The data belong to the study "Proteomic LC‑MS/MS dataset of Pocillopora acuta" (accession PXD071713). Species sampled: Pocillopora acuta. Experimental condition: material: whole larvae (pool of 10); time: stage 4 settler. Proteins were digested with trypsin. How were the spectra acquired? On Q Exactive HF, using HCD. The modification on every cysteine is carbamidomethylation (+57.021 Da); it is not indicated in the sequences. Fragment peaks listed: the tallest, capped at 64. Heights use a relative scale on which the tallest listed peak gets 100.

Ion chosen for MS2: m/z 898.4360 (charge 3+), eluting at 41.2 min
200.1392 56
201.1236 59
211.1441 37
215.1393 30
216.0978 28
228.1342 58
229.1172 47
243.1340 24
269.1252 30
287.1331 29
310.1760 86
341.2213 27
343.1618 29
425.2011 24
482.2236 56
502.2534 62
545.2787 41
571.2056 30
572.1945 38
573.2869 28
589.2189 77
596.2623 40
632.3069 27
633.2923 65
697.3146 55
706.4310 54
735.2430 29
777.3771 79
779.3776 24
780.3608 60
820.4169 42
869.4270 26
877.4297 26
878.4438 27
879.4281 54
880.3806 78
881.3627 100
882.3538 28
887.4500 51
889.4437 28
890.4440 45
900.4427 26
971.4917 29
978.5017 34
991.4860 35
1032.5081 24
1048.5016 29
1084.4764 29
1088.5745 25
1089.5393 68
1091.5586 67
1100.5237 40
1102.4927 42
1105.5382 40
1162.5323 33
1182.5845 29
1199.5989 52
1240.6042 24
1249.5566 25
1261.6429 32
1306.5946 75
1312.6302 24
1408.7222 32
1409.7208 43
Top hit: EMIIELVTGSSNIGSGGGGGGFQGQGQR
Conf.: fairly confident, 90%
Elemental formula: C111H181N35O41S | Calculated monoisotopic mass: 2692.2875 Da | Mass error: -0.5 ppm | Matched intensity: 11% | Backbone bonds with an ion: 8 of 27 | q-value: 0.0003 | From protein: RRM domain-containing protein (PMEA_00018001, A0AAU9X6E0) | Protein positions: 161-188 | Precursor neutral mass: 2692.286 Da
Labelled peaks: 545.28 y5; 820.42 y7 +FQ; 877.43 y8 +G; 991.49 y10 +GG; 1048.50 y11 +G; 1162.53 y13 +GG; 1249.56 y14 +S; 1306.59 y15 +G